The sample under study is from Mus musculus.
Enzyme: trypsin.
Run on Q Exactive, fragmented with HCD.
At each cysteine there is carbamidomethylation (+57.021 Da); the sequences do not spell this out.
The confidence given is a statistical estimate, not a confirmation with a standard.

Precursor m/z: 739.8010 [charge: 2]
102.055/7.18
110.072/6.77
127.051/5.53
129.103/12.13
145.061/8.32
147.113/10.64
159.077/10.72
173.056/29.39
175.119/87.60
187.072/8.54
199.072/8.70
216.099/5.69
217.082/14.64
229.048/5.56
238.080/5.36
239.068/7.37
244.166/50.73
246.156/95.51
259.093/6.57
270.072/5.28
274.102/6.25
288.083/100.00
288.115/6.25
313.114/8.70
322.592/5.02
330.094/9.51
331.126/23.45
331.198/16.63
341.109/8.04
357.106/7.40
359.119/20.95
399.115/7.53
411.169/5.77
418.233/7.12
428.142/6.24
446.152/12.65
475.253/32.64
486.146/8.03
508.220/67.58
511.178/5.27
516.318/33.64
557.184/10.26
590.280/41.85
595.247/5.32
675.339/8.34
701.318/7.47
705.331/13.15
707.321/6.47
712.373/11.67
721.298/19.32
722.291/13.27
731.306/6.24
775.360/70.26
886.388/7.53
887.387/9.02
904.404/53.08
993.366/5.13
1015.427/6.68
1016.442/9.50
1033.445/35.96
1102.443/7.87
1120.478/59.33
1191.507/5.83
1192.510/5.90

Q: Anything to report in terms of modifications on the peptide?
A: Yes, it has deamidation on N10.

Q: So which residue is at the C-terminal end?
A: Lysine, written K.

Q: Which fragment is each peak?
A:
- 147.113: y1+
- 244.166: y2+
- 331.198: y3+
- 418.233: y4+
- 475.253: y5+
- 590.280: y6+
- 775.360: y8+
- 904.404: y9+
- 1033.445: y10+
- 1120.478: y11+
- 1191.507: y12+
- 173.056: b2+
- 288.083: b3+
- 359.119: b4+
- 446.152: b5+
- 129.103: y1-H2O+
- 701.318: y7-NH3+
- 886.388: y9-H2O+
- 1015.427: y10-H2O+
- 508.220: y10-H2O++
- 270.072: b3-H2O+
- 341.109: b4-H2O+
- 428.142: b5-H2O+
- 557.184: b6-H2O+
- 145.061: a2+
- 331.126: a4+
- 159.077: internal AS
- 187.072: internal DA
- 199.072: internal SE-H2O
- 217.082: internal SE
- 259.093: internal EE
- 274.102: internal DAS
- 102.055: E immonium
- 1192.510: y12+ iso1

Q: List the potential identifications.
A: GDDASEEGQN[+0.9840]GSSPK [0.99]

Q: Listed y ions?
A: y1, y2, y3, y4, y5, y6, y8, y9, y10, y11 and y12.

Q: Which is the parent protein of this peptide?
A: Alpha-adducin (Add1, Q9QYC0), residues 453 to 467.

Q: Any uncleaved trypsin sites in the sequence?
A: No, none.